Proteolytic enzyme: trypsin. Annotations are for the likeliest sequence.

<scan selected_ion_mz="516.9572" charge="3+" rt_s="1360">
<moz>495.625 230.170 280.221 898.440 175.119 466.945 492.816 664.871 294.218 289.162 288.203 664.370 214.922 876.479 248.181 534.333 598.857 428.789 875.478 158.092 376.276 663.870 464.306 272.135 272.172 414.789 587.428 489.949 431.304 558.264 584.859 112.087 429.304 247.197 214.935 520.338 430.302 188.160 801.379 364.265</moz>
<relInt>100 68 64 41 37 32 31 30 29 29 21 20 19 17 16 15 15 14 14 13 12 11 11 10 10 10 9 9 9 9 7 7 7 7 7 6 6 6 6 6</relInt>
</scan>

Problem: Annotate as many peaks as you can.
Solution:
112.087 → imm(R-NH3)
158.092 → y1-NH3
175.119 → y1
230.170 → whole tag
272.135 → y2-NH3
289.162 → y2
294.218 → b1++
428.789 → b4++
464.306 → b5++
492.816 → b6++
495.625 → p-CH4SO+++
558.264 → y5-CH4SO
587.428 → b1
898.440 → y9-CH4SO

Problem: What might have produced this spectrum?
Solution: [TMT6plex]-K[TMT6plex]PATAGM[Oxidation]ENR (99%)

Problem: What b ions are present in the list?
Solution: b1, b4, b5 and b6.

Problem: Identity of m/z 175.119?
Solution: What appears at m/z 175.119 is y1, namely the last residue (R), charge 1+.

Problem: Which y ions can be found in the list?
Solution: y1 and y2.

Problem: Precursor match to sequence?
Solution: Theoretical m/z = 516.9571, thus error = +0.1 ppm.